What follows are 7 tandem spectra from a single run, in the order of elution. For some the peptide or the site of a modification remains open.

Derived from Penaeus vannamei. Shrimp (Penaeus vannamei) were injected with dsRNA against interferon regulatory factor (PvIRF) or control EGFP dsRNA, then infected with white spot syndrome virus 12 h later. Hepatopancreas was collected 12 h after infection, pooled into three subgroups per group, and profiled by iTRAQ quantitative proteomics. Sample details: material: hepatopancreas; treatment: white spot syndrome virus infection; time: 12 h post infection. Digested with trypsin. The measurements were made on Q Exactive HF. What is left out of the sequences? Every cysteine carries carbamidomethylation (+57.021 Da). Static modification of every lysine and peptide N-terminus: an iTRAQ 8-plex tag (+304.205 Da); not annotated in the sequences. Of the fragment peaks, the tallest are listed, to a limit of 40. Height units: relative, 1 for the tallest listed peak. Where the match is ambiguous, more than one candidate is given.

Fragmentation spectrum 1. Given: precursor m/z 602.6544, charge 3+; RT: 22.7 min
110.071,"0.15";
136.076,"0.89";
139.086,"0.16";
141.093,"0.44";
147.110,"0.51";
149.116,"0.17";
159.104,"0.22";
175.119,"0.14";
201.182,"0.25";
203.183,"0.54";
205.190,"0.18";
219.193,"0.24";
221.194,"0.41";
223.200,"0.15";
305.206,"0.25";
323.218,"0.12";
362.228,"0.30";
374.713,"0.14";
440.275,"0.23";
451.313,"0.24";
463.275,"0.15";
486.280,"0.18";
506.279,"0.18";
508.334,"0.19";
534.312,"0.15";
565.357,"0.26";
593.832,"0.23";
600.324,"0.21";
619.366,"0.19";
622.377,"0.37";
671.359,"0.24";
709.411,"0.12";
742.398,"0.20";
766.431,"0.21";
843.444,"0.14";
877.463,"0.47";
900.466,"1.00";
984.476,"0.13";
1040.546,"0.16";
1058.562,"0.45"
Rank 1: GGSISGGGYGSGGGK
Probability: 99%
Theoretical neutral mass: 1804.9529 Da
Matched intensity: 32%
Protein's organism: Homo sapiens
Stretches of unproven order: G2-S3, S5-G8
Labelled peaks:
110.071,"0.15" "none";
136.076,"0.89" "immonium Y";
139.086,"0.16" "none";
141.093,"0.44" "none";
147.110,"0.51" "none";
149.116,"0.17" "none";
159.104,"0.22" "none";
175.119,"0.14" "none";
201.182,"0.25" "none";
203.183,"0.54" "none";
205.190,"0.18" "none";
219.193,"0.24" "none";
221.194,"0.41" "none";
223.200,"0.15" "none";
305.206,"0.25" "none";
323.218,"0.12" "none";
362.228,"0.30" "b1";
374.713,"0.14" "y6-H2O²⁺";
440.275,"0.23" "none";
451.313,"0.24" "y1";
463.275,"0.15" "none";
486.280,"0.18" "none";
506.279,"0.18" "b3";
508.334,"0.19" "y2";
534.312,"0.15" "none";
565.357,"0.26" "y3";
593.832,"0.23" "none";
600.324,"0.21" "none";
619.366,"0.19" "b4";
622.377,"0.37" "y4";
671.359,"0.24" "none";
709.411,"0.12" "y5";
742.398,"0.20" "none";
766.431,"0.21" "y6";
843.444,"0.14" "none";
877.463,"0.47" "b8";
900.466,"1.00" "none";
984.476,"0.13" "none";
1040.546,"0.16" "none";
1058.562,"0.45" "none"

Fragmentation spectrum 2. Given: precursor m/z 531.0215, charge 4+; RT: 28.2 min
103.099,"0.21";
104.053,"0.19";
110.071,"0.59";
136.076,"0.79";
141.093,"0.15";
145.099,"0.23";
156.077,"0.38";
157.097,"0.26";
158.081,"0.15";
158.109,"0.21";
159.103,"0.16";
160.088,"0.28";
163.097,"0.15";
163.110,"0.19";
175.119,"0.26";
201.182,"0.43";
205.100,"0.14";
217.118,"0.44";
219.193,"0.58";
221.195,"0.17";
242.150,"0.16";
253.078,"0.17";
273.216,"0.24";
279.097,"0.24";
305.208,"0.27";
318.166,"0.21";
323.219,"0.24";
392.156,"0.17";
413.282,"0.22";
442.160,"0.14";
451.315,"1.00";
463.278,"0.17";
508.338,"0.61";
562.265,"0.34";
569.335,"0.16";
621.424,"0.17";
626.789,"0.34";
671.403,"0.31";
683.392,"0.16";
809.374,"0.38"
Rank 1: YHTSASGDEMSSLK
Probability: 60%
Other candidates: something unlisted [40%]
Labelled peaks:
103.099,"0.21" "none";
104.053,"0.19" "immonium M";
110.071,"0.59" "immonium H";
136.076,"0.79" "immonium Y";
141.093,"0.15" "none";
145.099,"0.23" "none";
156.077,"0.38" "none";
157.097,"0.26" "none";
158.081,"0.15" "none";
158.109,"0.21" "none";
159.103,"0.16" "none";
160.088,"0.28" "none";
163.097,"0.15" "none";
163.110,"0.19" "none";
175.119,"0.26" "none";
201.182,"0.43" "none";
205.100,"0.14" "none";
217.118,"0.44" "none";
219.193,"0.58" "none";
221.195,"0.17" "none";
242.150,"0.16" "none";
253.078,"0.17" "none";
273.216,"0.24" "none";
279.097,"0.24" "none";
305.208,"0.27" "none";
318.166,"0.21" "none";
323.219,"0.24" "none";
392.156,"0.17" "none";
413.282,"0.22" "none";
442.160,"0.14" "none";
451.315,"1.00" "y1";
463.278,"0.17" "none";
508.338,"0.61" "none";
562.265,"0.34" "b8²⁺";
569.335,"0.16" "none";
621.424,"0.17" "none";
626.789,"0.34" "b9²⁺";
671.403,"0.31" "none";
683.392,"0.16" "none";
809.374,"0.38" "none"

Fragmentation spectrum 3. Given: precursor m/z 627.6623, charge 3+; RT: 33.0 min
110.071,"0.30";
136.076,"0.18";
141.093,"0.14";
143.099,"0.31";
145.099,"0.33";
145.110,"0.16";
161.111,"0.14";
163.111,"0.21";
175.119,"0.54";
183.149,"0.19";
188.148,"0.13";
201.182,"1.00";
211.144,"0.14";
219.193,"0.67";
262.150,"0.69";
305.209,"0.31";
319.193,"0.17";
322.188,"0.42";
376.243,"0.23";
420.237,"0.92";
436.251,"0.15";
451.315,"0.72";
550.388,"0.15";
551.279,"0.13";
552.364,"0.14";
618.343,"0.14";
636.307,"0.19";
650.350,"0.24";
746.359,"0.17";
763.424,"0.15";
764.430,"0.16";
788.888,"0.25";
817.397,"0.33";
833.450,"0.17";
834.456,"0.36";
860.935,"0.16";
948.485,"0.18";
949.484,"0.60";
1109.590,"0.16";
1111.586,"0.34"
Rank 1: MKFDDNAEFR
Probability: 90%
Theoretical neutral mass: 1879.9712 Da
Matched intensity: 11%
Protein's organism: Penaeus vannamei
Stretches of unproven order: K2-D5, N6-E8
Labelled peaks:
110.071,"0.30" "none";
136.076,"0.18" "none";
141.093,"0.14" "none";
143.099,"0.31" "none";
145.099,"0.33" "none";
145.110,"0.16" "none";
161.111,"0.14" "none";
163.111,"0.21" "none";
175.119,"0.54" "y1";
183.149,"0.19" "none";
188.148,"0.13" "none";
201.182,"1.00" "none";
211.144,"0.14" "none";
219.193,"0.67" "none";
262.150,"0.69" "none";
305.209,"0.31" "none";
319.193,"0.17" "none";
322.188,"0.42" "y2";
376.243,"0.23" "none";
420.237,"0.92" "none";
436.251,"0.15" "b1";
451.315,"0.72" "none";
550.388,"0.15" "none";
551.279,"0.13" "none";
552.364,"0.14" "none";
618.343,"0.14" "none";
636.307,"0.19" "y5";
650.350,"0.24" "none";
746.359,"0.17" "none";
763.424,"0.15" "none";
764.430,"0.16" "none";
788.888,"0.25" "none";
817.397,"0.33" "none";
833.450,"0.17" "none";
834.456,"0.36" "none";
860.935,"0.16" "none";
948.485,"0.18" "none";
949.484,"0.60" "none";
1109.590,"0.16" "none";
1111.586,"0.34" "none"

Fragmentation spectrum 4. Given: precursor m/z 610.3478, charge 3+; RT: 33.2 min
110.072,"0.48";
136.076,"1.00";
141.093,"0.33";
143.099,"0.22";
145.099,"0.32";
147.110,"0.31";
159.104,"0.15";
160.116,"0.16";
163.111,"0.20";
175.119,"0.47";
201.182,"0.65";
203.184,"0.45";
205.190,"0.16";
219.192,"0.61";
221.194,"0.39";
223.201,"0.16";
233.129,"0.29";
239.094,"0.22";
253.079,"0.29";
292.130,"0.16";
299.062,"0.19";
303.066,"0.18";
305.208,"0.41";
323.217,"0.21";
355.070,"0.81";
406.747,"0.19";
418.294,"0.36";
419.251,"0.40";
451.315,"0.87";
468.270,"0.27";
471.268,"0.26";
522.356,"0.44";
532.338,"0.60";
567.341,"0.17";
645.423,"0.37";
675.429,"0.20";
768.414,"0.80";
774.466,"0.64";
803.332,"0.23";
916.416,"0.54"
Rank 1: NLLEYQNQAK
Probability: 99%
Theoretical neutral mass: 1828.0304 Da
Matched intensity: 28%
Stretches of unproven order: Y5-Q8
Labelled peaks:
110.072,"0.48" "none";
136.076,"1.00" "immonium Y";
141.093,"0.33" "none";
143.099,"0.22" "none";
145.099,"0.32" "none";
147.110,"0.31" "none";
159.104,"0.15" "none";
160.116,"0.16" "none";
163.111,"0.20" "none";
175.119,"0.47" "none";
201.182,"0.65" "none";
203.184,"0.45" "none";
205.190,"0.16" "none";
219.192,"0.61" "none";
221.194,"0.39" "none";
223.201,"0.16" "none";
233.129,"0.29" "none";
239.094,"0.22" "none";
253.079,"0.29" "none";
292.130,"0.16" "none";
299.062,"0.19" "none";
303.066,"0.18" "none";
305.208,"0.41" "none";
323.217,"0.21" "none";
355.070,"0.81" "none";
406.747,"0.19" "none";
418.294,"0.36" "none";
419.251,"0.40" "b1";
451.315,"0.87" "y1";
468.270,"0.27" "none";
471.268,"0.26" "none";
522.356,"0.44" "y2";
532.338,"0.60" "b2";
567.341,"0.17" "none";
645.423,"0.37" "b3";
675.429,"0.20" "none";
768.414,"0.80" "none";
774.466,"0.64" "b4";
803.332,"0.23" "none";
916.416,"0.54" "none"

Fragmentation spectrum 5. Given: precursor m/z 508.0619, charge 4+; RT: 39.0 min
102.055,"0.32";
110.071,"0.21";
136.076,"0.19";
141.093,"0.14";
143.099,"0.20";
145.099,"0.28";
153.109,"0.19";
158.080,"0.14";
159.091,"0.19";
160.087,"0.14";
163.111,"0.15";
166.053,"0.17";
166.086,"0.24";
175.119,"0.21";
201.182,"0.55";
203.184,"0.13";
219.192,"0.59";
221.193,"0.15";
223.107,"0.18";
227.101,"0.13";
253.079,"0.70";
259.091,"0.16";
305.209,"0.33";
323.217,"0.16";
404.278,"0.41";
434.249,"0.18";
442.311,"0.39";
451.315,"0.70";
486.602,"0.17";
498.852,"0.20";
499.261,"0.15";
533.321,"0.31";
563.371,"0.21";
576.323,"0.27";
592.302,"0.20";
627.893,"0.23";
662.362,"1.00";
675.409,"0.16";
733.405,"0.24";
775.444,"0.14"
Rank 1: VEEIEEIKK
Probability: 99%
Theoretical neutral mass: 2028.2235 Da
Matched intensity: 39%
Protein's organism: Penaeus vannamei
Stretches of unproven order: none
Labelled peaks:
102.055,"0.32" "immonium E";
110.071,"0.21" "none";
136.076,"0.19" "none";
141.093,"0.14" "none";
143.099,"0.20" "none";
145.099,"0.28" "none";
153.109,"0.19" "none";
158.080,"0.14" "none";
159.091,"0.19" "none";
160.087,"0.14" "none";
163.111,"0.15" "none";
166.053,"0.17" "none";
166.086,"0.24" "none";
175.119,"0.21" "none";
201.182,"0.55" "none";
203.184,"0.13" "none";
219.192,"0.59" "none";
221.193,"0.15" "none";
223.107,"0.18" "none";
227.101,"0.13" "none";
253.079,"0.70" "none";
259.091,"0.16" "none";
305.209,"0.33" "whole tag";
323.217,"0.16" "none";
404.278,"0.41" "b1";
434.249,"0.18" "none";
442.311,"0.39" "y2²⁺";
451.315,"0.70" "y1";
486.602,"0.17" "none";
498.852,"0.20" "y3²⁺";
499.261,"0.15" "none";
533.321,"0.31" "b2";
563.371,"0.21" "y4²⁺";
576.323,"0.27" "none";
592.302,"0.20" "none";
627.893,"0.23" "y5²⁺";
662.362,"1.00" "b3";
675.409,"0.16" "none";
733.405,"0.24" "none";
775.444,"0.14" "b4"

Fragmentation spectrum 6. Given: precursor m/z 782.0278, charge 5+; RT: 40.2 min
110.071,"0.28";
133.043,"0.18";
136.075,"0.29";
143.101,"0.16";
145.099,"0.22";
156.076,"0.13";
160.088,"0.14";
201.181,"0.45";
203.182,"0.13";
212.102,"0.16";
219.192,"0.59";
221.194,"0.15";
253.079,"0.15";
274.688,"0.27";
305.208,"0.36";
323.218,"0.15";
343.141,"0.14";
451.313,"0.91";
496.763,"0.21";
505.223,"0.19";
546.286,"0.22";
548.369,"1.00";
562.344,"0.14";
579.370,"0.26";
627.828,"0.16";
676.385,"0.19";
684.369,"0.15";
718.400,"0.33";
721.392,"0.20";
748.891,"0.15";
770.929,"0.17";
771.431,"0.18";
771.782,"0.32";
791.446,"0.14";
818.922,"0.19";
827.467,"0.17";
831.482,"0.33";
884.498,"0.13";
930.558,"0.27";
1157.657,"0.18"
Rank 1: ALNDHHVYLEGTLLKPNMVTAGQSCPK
Probability: 90%
Theoretical neutral mass: 3905.1060 Da
Matched intensity: 47%
Stretches of unproven order: A1-D4, V7-Y8, G11-K15, P16-C25
Labelled peaks:
110.071,"0.28" "immonium H";
133.043,"0.18" "immonium C(cam)";
136.075,"0.29" "immonium Y";
143.101,"0.16" "none";
145.099,"0.22" "none";
156.076,"0.13" "none";
160.088,"0.14" "none";
201.181,"0.45" "none";
203.182,"0.13" "none";
212.102,"0.16" "PN internal";
219.192,"0.59" "none";
221.194,"0.15" "none";
253.079,"0.15" "none";
274.688,"0.27" "y2²⁺";
305.208,"0.36" "none";
323.218,"0.15" "none";
343.141,"0.14" "PNM internal";
451.313,"0.91" "y1";
496.763,"0.21" "b6²⁺";
505.223,"0.19" "none";
546.286,"0.22" "none";
548.369,"1.00" "y2";
562.344,"0.14" "none";
579.370,"0.26" "none";
627.828,"0.16" "b8²⁺";
676.385,"0.19" "none";
684.369,"0.15" "b9²⁺";
718.400,"0.33" "b4";
721.392,"0.20" "none";
748.891,"0.15" "b10²⁺";
770.929,"0.17" "none";
771.431,"0.18" "none";
771.782,"0.32" "b15³⁺";
791.446,"0.14" "none";
818.922,"0.19" "b12-H2O²⁺";
827.467,"0.17" "none";
831.482,"0.33" "none";
884.498,"0.13" "none";
930.558,"0.27" "none";
1157.657,"0.18" "none"

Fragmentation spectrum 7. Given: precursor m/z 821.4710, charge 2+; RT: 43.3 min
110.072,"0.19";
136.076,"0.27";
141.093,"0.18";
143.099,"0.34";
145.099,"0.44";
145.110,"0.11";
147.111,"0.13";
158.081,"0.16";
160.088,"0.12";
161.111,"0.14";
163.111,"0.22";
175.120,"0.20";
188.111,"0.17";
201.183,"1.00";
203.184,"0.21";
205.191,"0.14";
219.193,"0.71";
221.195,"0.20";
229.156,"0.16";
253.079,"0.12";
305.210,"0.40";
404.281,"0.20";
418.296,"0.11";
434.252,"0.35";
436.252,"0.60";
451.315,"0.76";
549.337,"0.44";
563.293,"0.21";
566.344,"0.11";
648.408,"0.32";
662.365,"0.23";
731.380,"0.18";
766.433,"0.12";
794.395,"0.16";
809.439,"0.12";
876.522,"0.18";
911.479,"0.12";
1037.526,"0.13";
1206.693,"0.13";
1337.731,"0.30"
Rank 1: MLVLDEADK
Probability: 99%
Theoretical neutral mass: 1640.9269 Da
Matched intensity: 26%
Protein's organism: Penaeus vannamei
Stretches of unproven order: L4-D5, E6-A7
Labelled peaks:
110.072,"0.19" "none";
136.076,"0.27" "none";
141.093,"0.18" "none";
143.099,"0.34" "none";
145.099,"0.44" "none";
145.110,"0.11" "none";
147.111,"0.13" "none";
158.081,"0.16" "none";
160.088,"0.12" "none";
161.111,"0.14" "none";
163.111,"0.22" "none";
175.120,"0.20" "none";
188.111,"0.17" "none";
201.183,"1.00" "none";
203.184,"0.21" "none";
205.191,"0.14" "none";
219.193,"0.71" "none";
221.195,"0.20" "none";
229.156,"0.16" "none";
253.079,"0.12" "none";
305.210,"0.40" "none";
404.281,"0.20" "none";
418.296,"0.11" "none";
434.252,"0.35" "none";
436.252,"0.60" "b1";
451.315,"0.76" "y1";
549.337,"0.44" "b2";
563.293,"0.21" "none";
566.344,"0.11" "y2";
648.408,"0.32" "b3";
662.365,"0.23" "none";
731.380,"0.18" "none";
766.433,"0.12" "y4";
794.395,"0.16" "none";
809.439,"0.12" "none";
876.522,"0.18" "b5";
911.479,"0.12" "none";
1037.526,"0.13" "none";
1206.693,"0.13" "y8";
1337.731,"0.30" "none"